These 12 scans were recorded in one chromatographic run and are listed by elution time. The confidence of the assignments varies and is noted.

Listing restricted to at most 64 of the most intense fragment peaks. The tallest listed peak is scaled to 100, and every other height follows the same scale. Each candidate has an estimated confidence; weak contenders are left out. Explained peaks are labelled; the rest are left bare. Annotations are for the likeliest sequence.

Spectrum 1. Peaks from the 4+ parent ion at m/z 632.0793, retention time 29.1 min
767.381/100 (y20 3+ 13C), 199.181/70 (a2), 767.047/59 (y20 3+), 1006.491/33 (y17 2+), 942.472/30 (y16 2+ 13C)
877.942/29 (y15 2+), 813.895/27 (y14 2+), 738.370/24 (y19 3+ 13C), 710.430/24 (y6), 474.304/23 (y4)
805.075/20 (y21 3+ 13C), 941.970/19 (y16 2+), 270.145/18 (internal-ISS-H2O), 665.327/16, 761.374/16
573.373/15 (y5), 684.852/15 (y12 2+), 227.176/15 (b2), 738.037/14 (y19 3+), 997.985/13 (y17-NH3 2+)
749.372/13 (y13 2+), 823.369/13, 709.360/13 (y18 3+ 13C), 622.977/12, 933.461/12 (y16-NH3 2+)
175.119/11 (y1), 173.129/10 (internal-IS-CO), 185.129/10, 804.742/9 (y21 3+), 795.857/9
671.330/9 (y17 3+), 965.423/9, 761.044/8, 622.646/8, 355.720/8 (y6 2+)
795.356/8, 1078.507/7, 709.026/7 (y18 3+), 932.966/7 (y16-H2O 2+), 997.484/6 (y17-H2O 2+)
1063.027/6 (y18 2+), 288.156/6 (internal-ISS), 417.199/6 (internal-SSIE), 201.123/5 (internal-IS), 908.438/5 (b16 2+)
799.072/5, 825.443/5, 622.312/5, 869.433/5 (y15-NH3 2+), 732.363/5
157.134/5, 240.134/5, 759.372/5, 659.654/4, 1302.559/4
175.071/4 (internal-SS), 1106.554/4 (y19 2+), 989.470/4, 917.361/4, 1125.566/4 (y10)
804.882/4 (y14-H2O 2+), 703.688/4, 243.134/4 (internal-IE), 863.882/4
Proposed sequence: IISSIEQKEESRGNEDHVSVIR
Chance of being right: 0.99

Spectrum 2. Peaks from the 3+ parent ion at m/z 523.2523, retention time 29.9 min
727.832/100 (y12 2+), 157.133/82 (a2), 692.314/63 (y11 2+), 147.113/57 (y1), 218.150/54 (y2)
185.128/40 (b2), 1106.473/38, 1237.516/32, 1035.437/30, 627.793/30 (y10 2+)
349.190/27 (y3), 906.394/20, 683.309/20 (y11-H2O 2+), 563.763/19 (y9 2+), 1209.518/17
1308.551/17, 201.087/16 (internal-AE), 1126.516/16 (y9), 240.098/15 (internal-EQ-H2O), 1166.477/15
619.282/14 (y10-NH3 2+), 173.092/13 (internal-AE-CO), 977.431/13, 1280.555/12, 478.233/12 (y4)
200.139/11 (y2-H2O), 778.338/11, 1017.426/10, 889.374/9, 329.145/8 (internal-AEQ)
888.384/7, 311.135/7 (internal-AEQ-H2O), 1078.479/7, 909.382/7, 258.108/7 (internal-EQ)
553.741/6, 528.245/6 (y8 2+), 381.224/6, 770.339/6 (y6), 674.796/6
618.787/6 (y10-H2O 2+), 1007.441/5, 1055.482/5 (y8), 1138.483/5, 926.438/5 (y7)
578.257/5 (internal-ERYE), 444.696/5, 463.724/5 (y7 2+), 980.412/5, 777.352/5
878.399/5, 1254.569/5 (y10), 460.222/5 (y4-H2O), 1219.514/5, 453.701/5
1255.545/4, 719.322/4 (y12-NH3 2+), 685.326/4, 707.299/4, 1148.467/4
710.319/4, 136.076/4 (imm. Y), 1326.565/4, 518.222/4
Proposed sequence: LAEQAERYEEMAK
Chance of being right: 0.99

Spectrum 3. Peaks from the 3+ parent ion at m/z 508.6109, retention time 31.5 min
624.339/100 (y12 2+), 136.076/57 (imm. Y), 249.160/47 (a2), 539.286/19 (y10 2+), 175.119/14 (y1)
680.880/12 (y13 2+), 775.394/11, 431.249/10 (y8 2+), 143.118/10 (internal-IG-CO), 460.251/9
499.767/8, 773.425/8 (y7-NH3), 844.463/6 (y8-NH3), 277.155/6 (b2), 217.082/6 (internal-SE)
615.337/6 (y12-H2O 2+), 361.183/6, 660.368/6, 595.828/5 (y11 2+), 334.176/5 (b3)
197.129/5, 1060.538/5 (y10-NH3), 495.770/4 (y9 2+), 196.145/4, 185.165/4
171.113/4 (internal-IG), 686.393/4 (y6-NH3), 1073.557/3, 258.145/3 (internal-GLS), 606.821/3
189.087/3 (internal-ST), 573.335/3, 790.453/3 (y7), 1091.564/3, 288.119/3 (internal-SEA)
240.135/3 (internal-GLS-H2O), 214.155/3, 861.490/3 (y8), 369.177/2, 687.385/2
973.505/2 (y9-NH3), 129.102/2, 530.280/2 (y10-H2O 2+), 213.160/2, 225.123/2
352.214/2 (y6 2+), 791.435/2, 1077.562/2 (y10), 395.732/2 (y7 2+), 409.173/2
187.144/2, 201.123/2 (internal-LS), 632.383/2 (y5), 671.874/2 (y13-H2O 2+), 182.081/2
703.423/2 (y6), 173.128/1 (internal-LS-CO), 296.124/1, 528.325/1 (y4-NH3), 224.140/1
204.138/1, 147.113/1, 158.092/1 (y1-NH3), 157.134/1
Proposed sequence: YIGLSEASASTIRR
Chance of being right: 0.50
Runners-up: YIGISEASASTIRR 0.50
Leucine and isoleucine cannot be told apart here.

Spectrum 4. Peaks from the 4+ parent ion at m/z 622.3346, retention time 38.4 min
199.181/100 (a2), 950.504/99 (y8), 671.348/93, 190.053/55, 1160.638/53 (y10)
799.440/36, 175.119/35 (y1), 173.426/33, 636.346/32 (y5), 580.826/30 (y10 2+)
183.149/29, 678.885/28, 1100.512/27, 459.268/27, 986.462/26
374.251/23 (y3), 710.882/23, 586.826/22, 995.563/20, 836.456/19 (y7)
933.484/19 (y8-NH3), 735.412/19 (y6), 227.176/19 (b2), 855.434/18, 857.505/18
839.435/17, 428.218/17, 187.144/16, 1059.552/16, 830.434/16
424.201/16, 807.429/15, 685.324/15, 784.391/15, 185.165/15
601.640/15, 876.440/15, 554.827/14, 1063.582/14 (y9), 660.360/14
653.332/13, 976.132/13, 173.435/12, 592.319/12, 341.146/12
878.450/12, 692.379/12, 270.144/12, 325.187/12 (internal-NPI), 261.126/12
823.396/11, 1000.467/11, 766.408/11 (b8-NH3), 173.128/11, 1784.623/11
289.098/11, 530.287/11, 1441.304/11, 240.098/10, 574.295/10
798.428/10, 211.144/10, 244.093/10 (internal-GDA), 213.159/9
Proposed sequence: LIGDAAKNQVAMNPINTVFDAKR
Chance of being right: 0.90

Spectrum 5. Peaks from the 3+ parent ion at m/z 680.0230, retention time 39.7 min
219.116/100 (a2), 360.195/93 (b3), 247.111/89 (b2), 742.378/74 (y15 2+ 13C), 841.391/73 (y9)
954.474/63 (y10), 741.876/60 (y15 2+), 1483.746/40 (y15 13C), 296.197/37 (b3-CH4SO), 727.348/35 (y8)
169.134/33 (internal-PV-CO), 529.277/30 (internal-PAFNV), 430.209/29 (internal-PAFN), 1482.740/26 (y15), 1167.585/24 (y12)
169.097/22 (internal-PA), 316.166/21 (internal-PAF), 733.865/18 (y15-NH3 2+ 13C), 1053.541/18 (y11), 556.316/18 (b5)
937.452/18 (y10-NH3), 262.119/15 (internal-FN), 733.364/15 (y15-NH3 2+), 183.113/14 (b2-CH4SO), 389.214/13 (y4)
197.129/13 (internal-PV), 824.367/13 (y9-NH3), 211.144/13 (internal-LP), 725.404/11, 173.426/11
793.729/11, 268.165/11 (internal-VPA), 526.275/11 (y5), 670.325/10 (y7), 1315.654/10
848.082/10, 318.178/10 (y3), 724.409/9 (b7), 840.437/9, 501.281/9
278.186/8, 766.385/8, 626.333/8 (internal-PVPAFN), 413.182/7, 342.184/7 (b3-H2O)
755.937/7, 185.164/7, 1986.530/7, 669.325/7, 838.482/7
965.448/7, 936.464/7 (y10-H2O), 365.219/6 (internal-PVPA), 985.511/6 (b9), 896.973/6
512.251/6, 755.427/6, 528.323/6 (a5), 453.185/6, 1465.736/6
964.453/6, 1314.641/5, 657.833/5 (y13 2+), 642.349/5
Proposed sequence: M[+15.9949]VLPVPAFNVINGGSHAGNK
Chance of being right: 0.99

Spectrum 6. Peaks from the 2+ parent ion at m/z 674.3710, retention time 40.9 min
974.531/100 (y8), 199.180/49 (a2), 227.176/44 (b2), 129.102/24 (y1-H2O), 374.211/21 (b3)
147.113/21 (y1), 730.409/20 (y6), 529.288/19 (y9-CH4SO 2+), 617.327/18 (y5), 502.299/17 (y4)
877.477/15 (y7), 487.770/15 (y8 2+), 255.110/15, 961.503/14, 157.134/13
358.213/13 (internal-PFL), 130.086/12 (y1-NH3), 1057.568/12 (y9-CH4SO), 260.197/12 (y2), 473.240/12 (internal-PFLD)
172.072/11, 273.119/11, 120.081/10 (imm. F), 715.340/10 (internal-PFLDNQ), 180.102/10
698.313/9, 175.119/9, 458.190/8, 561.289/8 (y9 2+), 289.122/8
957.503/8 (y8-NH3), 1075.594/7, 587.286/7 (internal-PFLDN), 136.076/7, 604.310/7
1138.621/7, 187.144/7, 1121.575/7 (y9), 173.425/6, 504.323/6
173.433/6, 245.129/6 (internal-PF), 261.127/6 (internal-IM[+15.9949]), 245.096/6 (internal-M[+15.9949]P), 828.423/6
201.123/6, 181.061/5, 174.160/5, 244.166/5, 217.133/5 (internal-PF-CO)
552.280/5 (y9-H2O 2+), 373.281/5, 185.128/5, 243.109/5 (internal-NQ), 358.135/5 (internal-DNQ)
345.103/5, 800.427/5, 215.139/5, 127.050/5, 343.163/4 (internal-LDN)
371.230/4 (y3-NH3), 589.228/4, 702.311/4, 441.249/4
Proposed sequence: LIM[+15.9949]PFLDNQLK
Chance of being right: 0.99

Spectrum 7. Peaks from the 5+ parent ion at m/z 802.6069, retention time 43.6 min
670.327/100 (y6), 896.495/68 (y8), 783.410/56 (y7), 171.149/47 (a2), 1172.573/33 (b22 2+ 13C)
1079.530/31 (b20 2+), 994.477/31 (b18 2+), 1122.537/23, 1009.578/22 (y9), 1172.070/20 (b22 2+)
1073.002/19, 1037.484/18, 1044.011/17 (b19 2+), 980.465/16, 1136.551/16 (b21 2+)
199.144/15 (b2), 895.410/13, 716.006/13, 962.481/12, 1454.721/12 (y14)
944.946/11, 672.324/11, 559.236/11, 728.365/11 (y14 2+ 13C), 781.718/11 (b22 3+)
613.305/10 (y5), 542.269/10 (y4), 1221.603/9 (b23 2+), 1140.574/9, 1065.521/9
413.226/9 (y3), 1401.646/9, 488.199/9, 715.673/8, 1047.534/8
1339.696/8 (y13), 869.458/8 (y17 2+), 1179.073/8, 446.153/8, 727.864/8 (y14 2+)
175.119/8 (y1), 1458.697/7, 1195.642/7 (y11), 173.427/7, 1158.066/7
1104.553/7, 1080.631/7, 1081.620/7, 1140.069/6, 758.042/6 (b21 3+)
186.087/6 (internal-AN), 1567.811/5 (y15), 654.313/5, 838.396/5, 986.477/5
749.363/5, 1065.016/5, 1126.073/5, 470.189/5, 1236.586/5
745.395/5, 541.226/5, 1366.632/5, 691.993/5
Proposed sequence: VVDSM[+15.9949]TNNLRPTRAEATDVANAVLDGSDAILLGAETHR
Chance of being right: 0.99

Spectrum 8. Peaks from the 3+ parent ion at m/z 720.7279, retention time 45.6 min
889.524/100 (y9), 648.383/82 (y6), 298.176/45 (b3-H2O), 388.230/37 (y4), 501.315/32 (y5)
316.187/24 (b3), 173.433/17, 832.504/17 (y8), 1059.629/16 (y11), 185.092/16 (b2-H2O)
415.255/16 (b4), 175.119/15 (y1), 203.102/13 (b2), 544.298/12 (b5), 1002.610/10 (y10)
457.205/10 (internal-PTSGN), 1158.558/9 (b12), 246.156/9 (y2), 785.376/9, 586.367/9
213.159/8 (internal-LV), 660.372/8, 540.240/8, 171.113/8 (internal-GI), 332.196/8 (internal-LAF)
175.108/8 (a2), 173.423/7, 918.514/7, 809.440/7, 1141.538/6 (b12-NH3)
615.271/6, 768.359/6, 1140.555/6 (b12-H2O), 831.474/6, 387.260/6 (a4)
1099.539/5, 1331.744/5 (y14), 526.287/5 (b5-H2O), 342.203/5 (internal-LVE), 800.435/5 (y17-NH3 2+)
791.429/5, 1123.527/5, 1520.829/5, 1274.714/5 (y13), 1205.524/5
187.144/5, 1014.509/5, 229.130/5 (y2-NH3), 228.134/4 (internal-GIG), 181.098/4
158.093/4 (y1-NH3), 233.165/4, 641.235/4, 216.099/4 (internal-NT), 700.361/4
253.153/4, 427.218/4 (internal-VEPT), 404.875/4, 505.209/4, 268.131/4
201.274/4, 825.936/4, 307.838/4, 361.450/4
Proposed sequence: TTLVEPTSGNTGIGLAFIAAAR
Chance of being right: 0.99

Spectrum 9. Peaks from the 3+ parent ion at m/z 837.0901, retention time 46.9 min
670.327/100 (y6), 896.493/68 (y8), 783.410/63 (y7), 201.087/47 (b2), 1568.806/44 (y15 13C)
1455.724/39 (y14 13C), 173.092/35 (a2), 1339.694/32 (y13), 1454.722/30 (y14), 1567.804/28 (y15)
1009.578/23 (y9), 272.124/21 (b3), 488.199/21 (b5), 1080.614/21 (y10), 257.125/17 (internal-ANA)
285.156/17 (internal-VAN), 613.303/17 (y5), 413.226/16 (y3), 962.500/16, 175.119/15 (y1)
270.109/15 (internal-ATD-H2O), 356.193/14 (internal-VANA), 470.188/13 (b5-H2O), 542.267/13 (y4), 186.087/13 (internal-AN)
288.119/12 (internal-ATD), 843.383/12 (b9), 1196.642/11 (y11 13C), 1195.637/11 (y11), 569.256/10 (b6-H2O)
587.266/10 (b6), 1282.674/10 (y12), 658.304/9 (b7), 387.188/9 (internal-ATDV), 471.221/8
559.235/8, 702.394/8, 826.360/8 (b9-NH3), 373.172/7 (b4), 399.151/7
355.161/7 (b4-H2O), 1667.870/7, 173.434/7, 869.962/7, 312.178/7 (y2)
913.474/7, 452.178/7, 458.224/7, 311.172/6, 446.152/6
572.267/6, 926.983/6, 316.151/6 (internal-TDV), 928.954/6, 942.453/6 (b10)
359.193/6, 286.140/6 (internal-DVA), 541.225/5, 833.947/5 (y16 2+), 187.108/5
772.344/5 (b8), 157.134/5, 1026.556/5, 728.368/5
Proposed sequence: AEATDVANAVLDGSDAILLGAETHR
Chance of being right: 0.99

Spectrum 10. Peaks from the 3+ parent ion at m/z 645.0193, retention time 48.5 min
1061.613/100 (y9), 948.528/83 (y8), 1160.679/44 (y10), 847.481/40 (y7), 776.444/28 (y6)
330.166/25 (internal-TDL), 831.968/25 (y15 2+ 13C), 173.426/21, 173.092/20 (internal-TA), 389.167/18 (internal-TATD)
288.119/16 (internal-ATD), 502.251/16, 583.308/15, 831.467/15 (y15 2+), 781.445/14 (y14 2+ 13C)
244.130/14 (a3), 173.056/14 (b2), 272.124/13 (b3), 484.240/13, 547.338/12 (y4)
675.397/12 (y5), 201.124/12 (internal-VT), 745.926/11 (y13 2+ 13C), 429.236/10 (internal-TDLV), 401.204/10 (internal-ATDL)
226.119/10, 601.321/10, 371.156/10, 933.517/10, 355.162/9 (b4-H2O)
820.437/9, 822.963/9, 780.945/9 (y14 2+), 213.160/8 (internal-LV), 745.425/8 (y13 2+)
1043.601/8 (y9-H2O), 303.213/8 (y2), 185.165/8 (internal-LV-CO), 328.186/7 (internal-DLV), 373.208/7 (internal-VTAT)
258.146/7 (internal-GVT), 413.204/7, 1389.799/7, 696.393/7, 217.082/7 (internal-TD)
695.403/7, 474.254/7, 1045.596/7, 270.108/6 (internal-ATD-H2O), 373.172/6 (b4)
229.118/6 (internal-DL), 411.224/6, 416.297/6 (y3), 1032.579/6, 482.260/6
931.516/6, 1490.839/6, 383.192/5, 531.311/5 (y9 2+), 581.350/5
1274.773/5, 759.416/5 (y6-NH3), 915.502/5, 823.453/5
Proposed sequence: DGVTATDLVLTATQMLRK
Chance of being right: 0.99

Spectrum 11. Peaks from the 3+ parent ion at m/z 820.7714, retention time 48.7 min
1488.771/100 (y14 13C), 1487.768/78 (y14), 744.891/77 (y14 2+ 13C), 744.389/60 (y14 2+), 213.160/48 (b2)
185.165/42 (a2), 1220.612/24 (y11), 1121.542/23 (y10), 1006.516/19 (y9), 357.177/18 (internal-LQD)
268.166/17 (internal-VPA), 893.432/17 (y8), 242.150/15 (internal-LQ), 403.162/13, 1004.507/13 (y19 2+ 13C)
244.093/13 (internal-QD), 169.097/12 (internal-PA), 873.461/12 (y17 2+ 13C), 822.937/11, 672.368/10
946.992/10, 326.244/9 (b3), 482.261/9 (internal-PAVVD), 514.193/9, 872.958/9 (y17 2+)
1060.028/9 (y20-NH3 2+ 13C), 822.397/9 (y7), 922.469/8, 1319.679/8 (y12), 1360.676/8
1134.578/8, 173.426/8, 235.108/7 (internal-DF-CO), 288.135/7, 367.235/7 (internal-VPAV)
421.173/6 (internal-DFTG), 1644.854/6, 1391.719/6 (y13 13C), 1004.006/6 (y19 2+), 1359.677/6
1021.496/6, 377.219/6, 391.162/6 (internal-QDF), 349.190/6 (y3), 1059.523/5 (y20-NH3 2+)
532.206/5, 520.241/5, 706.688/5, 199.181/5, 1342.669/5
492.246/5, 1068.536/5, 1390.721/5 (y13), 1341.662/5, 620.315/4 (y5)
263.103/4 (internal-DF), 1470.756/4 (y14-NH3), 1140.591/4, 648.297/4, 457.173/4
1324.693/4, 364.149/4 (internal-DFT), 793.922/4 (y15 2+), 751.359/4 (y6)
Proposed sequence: VLLQDFTGVPAVVDLAAMRDAMK
Chance of being right: 0.99

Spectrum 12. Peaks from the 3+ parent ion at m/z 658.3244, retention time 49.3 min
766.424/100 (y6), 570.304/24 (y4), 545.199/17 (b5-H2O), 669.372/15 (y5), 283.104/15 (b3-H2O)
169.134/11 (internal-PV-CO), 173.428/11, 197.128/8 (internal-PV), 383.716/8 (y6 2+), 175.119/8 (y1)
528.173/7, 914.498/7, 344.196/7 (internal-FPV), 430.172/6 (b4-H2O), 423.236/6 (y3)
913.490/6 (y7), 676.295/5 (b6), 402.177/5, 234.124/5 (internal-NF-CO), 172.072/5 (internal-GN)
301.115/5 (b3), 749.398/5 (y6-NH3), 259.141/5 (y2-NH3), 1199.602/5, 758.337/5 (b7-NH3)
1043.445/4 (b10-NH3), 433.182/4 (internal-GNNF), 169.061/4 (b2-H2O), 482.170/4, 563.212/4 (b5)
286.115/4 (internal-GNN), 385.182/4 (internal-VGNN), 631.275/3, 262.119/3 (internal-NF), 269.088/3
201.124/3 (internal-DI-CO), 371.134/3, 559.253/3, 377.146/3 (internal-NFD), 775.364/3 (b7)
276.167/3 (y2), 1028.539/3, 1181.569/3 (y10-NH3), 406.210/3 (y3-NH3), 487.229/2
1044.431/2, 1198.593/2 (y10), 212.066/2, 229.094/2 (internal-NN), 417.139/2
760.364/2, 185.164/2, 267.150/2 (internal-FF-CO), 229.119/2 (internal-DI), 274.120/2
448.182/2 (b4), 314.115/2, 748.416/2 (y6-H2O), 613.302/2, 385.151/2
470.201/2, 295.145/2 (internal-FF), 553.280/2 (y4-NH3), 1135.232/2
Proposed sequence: EGNFDIVGNNFPVFFTR
Chance of being right: 0.99

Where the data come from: The digestion used trypsin. MS/MS on Orbitrap Fusion, fragmentation by HCD.